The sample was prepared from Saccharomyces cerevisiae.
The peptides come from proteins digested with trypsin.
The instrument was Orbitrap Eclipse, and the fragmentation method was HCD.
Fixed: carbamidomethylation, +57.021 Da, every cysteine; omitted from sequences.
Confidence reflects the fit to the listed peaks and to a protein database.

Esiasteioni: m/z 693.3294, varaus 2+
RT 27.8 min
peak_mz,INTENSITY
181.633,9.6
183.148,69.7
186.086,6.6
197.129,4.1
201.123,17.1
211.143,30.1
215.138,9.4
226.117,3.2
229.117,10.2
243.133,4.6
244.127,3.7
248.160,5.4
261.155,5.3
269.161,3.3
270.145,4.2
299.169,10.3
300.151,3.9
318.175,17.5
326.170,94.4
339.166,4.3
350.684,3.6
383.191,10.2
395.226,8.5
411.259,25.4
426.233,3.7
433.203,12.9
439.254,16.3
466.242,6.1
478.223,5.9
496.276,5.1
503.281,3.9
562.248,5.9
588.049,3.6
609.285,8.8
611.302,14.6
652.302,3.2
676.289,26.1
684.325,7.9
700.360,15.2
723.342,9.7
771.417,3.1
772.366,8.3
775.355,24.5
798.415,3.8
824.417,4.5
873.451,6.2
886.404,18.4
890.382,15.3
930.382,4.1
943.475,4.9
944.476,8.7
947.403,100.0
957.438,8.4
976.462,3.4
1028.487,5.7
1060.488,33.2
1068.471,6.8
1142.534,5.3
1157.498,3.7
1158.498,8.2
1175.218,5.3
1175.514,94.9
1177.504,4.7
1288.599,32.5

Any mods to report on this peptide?
Nope.

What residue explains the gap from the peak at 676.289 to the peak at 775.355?
The observed gap, 99.066, agrees with the residue mass of valine (V), 99.068.

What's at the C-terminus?
K (lysine).

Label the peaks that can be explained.
261.16 [y2+], 318.18 [y3+], 433.20 [y4+], 562.25 [y5+], 676.29 [y6+], 775.36 [y7+], 890.38 [y8+], 947.40 [y9+], 1060.49 [y10+], 1175.51 [y11+], 1288.60 [y12+], 211.14 [b2+], 326.17 [b3+], 439.25 [b4+], 496.28 [b5+], 611.30 [b6+], 824.42 [b8+], 1068.47 [b10+], 244.13 [y2-NH3+], 930.38 [y9-NH3+], 1157.50 [y11-H2O+], 1158.50 [y11-NH3+], 183.15 [a2+], 411.26 [a4+], 684.33 [p-H2O++], 201.12 [int(LD-CO)], 229.12 [int(LD)]

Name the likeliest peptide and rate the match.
{"PLDIGDVNEDGNK": "almost certain"}

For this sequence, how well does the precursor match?
The calculated m/z comes out at 693.3308, for an error of -2.0 ppm.

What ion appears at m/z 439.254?
m/z 439.254 represents b4+, namely the first 4 residues (PLDI), charge 1+.